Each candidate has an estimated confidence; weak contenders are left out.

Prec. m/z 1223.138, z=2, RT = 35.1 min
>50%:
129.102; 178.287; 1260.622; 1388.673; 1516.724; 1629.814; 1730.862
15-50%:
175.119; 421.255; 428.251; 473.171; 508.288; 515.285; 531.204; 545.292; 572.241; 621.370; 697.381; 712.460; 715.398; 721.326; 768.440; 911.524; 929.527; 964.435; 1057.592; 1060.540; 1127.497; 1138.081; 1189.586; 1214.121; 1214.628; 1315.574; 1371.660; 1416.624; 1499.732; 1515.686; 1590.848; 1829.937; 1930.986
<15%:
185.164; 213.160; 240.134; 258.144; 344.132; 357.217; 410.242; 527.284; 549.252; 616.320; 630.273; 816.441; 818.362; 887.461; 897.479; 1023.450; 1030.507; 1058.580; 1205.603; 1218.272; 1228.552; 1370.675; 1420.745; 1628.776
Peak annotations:
175.119  y1
421.255  y3
508.288  y4
621.370  y5
768.440  y6
897.479  y7
1060.540  y8
1189.586  y9
1260.622  y10
1388.673  y11
1516.724  y12
1629.814  y13
1730.862  y14
1829.937  y15
1930.986  y16
1138.081  y19++
428.251  b4
515.285  b5
616.320  b6
715.398  b7
816.441  b8
929.527  b9
1057.592  b10
1370.675  y11-H2O
1371.660  y11-NH3
1499.732  y12-NH3
410.242  b4-H2O
697.381  b7-H2O
911.524  b9-H2O
1214.121  parent-H2O++
1214.628  parent-NH3++
240.134  int KE-H2O
258.144  int KE
Proposed peptides:
* AVKESTVTLQQAEYEFLSFVR	0.99
Bonds covered: 17 of 20

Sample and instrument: The biological source of the sample is Mus musculus. Experimental condition: material: chromatoid body from testis; genotype: Smg6 germ-cell conditional knockout (Ngn3-Cre); extract: DDX4 immunoprecipitation (chromatoid body isolation). Enzyme: trypsin. Instrument: LTQ Orbitrap Elite, HCD.